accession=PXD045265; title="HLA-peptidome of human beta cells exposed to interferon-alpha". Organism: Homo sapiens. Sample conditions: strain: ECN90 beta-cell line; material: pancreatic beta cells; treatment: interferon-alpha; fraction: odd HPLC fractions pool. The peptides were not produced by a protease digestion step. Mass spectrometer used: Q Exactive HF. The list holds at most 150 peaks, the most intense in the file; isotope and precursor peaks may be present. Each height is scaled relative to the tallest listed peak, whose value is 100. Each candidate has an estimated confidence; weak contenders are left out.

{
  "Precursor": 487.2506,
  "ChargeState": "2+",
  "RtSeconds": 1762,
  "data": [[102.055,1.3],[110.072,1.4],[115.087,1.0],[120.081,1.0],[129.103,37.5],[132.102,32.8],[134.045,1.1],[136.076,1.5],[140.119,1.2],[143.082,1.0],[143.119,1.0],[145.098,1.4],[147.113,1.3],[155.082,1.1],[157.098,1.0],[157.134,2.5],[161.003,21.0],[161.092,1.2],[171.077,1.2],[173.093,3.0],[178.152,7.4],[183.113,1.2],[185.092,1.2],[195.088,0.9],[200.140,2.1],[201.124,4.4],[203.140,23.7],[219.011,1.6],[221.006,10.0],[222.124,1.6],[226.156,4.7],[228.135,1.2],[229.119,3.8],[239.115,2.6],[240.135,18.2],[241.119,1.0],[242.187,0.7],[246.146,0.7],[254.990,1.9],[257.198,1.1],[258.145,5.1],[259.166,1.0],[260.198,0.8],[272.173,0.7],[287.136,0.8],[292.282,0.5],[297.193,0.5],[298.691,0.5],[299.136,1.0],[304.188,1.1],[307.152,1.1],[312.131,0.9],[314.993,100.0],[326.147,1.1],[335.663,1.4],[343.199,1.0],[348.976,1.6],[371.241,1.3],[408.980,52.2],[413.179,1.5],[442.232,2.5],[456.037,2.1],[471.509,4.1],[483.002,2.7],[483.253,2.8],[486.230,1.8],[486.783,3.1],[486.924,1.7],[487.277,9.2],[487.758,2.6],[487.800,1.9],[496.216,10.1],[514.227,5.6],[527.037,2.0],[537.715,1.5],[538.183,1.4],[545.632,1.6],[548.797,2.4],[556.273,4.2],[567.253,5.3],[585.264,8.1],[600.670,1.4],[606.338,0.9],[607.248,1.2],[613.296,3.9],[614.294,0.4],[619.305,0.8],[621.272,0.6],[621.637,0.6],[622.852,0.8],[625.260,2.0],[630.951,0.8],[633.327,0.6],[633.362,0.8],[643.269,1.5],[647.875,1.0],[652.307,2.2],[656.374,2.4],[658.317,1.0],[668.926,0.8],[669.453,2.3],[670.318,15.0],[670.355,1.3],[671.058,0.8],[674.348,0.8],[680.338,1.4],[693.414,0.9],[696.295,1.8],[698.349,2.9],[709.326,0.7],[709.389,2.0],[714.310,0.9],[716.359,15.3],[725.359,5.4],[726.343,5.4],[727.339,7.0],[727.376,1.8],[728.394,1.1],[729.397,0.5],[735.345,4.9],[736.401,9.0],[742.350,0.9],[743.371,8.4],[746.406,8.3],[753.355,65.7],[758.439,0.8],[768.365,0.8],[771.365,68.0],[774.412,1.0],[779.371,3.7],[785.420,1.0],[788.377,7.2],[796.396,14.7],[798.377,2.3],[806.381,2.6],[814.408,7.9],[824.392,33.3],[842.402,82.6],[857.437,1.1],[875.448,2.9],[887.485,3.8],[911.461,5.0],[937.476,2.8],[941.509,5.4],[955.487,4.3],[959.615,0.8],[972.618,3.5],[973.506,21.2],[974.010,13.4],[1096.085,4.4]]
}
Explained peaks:
immonium E: 102.055
y1+: 132.102
int TA-CO: 145.098
int TA-H2O: 155.082
int PS-CO: 157.098
int TA: 173.093
int PS: 185.092
y2+: 203.140
b2-H2O+: 240.135
b2-NH3+: 241.119
b2+: 258.145
int GGTA: 287.136
int PSGG: 299.136
y3+: 304.188
b7++: 307.152
b8++: 335.663
y4-H2O+: 343.199
int PSGGGG: 413.179
b4+: 442.232
b6+: 556.273
b7+: 613.296
b7+ iso1: 614.294
y8+: 619.305
b8-H2O+: 652.307
b8+: 670.318
y9-H2O+: 698.349
y9+: 716.359
a9+: 743.371
b9-H2O+: 753.355
b9+: 771.365
a10+: 814.408
b10-H2O+: 824.392
b10+: 842.402
Peptide call: KEPSGGGGTAL
Assignment confidence: secure
Elemental formula: C40H68N12O16 | Theoretical neutral mass: 972.4876 Da | Precursor mass error: -1.0 ppm | Bonds covered: 8 of 10 | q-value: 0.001 | Organism: Homo sapiens | Order not fixed by the main ion series: K1-E2